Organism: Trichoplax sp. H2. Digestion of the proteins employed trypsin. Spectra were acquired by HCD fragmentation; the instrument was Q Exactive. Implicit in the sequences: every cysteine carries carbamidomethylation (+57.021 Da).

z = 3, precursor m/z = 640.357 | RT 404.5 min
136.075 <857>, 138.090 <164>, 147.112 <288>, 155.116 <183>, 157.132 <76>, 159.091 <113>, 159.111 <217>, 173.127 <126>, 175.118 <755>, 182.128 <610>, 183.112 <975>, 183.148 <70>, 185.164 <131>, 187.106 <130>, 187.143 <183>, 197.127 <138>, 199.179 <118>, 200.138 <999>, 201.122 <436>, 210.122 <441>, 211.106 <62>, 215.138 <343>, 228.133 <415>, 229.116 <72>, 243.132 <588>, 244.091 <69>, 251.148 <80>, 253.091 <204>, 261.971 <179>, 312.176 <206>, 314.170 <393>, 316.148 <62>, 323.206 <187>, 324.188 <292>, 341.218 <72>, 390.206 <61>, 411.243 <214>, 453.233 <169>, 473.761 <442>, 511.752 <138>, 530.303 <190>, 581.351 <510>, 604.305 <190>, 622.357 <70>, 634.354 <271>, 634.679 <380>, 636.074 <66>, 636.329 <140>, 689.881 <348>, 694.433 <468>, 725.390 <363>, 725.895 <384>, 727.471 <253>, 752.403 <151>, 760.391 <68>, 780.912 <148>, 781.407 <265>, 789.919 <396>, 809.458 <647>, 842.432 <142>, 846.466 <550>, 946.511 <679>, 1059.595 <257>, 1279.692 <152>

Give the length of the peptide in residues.
17 residues long.

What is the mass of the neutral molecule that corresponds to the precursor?
In daltons, 1918.049, from (m/z − 1.00728) × 3.

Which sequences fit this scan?
QVLEAVGYLHDIGIVHR
Estimated confidence: 0.99

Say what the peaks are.
136.08 imm(Y)
175.12 y1
200.14 a2
201.12 DI-28 internal
210.12 b2-18
211.11 b2-17
215.14 LE-28 internal
228.13 b2
229.12 DI internal
243.13 LE internal
251.15 LH internal
253.09 HD internal
312.18 y2
314.17 LEA internal
323.21 b3-18
324.19 b3-17
341.22 b3
411.24 y3
453.23 b4-17
473.76 y8^2
530.30 y9^2
581.35 y5
604.31 b11-18^2
622.36 b6-18
634.35 precursor-18^3
634.68 precursor-17^3
689.88 y12^2
694.43 y6
725.39 y13^2
725.90 y13^2+i
780.91 y14-18^2
781.41 y14-17^2
789.92 y14^2
809.46 y7
842.43 b8-18
846.47 y15^2
946.51 y8
1059.60 y9
1279.69 y11

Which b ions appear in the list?
b2 and b3.

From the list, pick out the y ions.
y1, y2, y3, y5, y6, y7, y8, y9, y11, y12, y13, y14 and y15.

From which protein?
Protein kinase domain-containing protein (TRIADDRAFT_49758, B3RID6, Trichoplax adhaerens), residues 121 to 137.